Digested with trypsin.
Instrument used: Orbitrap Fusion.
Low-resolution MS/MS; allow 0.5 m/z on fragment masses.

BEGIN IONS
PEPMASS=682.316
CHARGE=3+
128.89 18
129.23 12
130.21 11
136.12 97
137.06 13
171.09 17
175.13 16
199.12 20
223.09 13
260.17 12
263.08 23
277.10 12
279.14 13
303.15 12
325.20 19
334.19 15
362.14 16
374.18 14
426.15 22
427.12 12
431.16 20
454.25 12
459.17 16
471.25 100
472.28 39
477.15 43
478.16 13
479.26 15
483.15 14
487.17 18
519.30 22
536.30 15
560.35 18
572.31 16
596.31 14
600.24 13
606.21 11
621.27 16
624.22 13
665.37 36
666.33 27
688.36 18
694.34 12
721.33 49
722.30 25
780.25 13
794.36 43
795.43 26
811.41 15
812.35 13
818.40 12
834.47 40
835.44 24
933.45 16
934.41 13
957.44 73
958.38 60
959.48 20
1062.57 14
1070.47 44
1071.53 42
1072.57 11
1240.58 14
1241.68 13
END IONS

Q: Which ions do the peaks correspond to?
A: 471.25 y_4 | 136.12 imm. Y | 957.44 y_8 | 1070.47 y_9 | 477.15 b_4-18 | 794.36 y_7 | 472.28 y_4 13C | 665.37 y_6 | 795.43 y_7 13C | 199.12 b_2-18 | 362.14 b_3-18 | 621.27 y_11^2 | 479.26 y_8^2 or b_8-18^2 | 1240.58 y_11 | 374.18 y_3 | 1241.68 y_11 13C | 478.16 b_4-18 13C | 624.22 b_5-18 | 260.17 y_2 | 454.25 y_4-17

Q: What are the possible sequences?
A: ESYDM(ox)YGIIYEGHPNLK
Estimated confidence: confident
Not ruled out: none in contention

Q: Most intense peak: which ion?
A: The ion observed at m/z 471.25 is y_4. It represents the last 4 residues (PNLK), charge 1+.